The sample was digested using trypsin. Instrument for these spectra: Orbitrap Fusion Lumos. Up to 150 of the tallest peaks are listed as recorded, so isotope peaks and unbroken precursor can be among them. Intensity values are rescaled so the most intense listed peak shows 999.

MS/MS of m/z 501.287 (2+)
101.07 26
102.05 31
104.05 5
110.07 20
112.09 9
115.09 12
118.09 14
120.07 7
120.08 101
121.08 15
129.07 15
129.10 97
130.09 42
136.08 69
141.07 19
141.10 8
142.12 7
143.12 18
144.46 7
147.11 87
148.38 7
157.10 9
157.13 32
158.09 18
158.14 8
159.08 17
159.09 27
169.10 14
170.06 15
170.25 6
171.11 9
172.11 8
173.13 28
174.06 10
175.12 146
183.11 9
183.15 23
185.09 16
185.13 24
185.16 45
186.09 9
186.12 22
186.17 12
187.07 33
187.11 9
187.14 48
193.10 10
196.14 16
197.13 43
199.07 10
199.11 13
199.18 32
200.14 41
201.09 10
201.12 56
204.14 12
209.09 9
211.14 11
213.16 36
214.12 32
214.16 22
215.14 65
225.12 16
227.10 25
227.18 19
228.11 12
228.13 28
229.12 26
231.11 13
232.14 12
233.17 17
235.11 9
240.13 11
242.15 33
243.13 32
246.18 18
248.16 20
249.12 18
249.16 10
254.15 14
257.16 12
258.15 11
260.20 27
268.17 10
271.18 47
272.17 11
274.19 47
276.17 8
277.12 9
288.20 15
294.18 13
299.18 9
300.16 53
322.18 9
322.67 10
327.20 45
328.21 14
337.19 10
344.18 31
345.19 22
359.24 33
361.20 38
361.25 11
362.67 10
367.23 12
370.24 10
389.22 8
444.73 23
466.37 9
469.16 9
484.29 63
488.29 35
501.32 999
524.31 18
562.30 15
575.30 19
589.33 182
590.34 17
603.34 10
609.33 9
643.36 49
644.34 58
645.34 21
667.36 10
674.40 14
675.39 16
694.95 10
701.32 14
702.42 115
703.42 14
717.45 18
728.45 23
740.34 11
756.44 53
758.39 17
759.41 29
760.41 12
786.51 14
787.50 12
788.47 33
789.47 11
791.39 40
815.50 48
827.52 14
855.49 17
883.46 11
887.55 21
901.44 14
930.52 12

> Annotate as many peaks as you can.
mz,ion
589.33,y5
175.12,y1
702.42,y6
300.16,b3
815.50,y7
271.18,y2-NH3
488.29,y4
187.07,b2
359.24,y3
102.05,immonium E
344.18,internal LTE
158.09,y1-NH3
590.34,y5 isotope
159.08,a2
288.20,y2
703.42,y6 isotope
930.52,y8
272.17,a3
112.09,immonium R-NH3

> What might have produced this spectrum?
ADLLTEALR, 99%